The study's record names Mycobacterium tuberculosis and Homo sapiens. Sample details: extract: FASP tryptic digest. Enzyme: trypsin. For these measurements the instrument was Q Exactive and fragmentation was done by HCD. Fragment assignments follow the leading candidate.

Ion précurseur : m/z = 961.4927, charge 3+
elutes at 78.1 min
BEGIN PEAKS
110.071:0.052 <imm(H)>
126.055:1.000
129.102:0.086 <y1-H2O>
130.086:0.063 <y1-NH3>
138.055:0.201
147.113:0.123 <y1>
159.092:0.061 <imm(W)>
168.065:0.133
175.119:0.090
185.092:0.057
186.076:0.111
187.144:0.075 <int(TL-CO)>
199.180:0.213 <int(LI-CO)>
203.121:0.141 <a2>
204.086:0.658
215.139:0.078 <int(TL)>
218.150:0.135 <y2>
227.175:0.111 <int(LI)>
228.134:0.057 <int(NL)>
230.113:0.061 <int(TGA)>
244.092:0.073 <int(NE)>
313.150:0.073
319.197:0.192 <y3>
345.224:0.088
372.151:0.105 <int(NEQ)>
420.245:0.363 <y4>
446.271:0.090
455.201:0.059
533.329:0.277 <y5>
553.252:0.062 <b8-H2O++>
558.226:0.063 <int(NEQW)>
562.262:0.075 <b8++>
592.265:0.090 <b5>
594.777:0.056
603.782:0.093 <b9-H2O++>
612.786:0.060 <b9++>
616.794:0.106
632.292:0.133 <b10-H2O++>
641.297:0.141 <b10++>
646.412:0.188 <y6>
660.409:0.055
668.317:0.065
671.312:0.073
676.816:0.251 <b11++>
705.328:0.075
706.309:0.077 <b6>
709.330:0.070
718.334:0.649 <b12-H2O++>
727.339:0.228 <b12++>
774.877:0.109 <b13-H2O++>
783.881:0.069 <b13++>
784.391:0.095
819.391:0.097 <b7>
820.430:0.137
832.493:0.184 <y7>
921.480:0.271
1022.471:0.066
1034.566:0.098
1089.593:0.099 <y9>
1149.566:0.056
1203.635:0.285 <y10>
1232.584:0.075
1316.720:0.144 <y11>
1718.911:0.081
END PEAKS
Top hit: MVSHHNLT[+203.0794]TGATLINEQWLLTTAK, possible; MVSHHN[+203.0794]LTTGATLINEQWLLTTAK, unlikely; MVSHHNLTT[+203.0794]GATLINEQWLLTTAK, unlikely
The site of the modification is ambiguous.
Precursor neutral mass: 2881.456 Da